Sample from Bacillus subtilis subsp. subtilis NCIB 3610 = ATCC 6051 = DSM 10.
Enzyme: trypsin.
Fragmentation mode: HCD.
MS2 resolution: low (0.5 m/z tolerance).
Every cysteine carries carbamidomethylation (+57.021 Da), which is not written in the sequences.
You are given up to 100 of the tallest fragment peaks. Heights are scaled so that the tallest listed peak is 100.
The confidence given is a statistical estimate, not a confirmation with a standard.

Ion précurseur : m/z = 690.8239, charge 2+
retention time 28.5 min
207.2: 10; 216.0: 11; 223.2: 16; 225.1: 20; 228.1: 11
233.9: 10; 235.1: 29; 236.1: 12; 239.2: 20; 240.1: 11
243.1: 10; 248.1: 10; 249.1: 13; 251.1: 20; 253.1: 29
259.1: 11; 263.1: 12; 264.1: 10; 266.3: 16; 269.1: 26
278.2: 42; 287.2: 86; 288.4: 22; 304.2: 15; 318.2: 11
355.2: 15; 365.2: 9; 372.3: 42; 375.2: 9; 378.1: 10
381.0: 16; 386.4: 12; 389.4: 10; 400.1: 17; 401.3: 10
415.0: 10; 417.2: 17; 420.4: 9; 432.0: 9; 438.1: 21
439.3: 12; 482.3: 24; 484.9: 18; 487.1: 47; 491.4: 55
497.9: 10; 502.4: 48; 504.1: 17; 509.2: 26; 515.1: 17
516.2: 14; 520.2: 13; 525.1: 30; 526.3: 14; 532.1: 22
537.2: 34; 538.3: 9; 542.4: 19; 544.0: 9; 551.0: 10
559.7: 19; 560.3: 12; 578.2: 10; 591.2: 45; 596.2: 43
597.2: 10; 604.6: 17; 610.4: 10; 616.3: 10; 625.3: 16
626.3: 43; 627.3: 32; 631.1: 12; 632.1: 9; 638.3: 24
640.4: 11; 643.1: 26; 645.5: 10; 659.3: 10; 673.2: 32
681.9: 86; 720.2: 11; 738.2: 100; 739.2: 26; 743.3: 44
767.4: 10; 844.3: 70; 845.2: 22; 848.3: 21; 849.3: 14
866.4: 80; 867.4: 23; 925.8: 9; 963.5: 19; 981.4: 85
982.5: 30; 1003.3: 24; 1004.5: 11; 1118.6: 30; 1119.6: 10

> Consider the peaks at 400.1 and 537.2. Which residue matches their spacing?
The residue matching the gap of 137.1 is histidine (H), residue mass 137.1.

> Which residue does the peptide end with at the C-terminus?
Lysine [K].

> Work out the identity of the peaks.
278.2 is y2 +MK; 438.1 is y3 +C; 525.1 is y4 +S; 596.2 is y5 +A; 743.3 is y6 +F; 372.3 is y6(2+); 844.3 is y7 +T; 981.4 is y8 +H; 491.4 is y8(2+); 287.2 is b3 +TAN; 400.1 is b4 +I; 537.2 is b5 +H; 638.3 is b6 +T; 269.1 is b3-H2O; 520.2 is b5-NH3; 259.1 is a3; 509.2 is a5; 681.9 is precursor-H2O(2+); 538.3 is b5 isotope; 597.2 is y5 isotope; 845.2 is y7 isotope; 982.5 is y8 isotope

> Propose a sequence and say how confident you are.
TANIHTFASCMK, 99%

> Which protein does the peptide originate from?
Long-chain-fatty-acid--CoA ligase (lcfA, P94547), residues 179 to 190.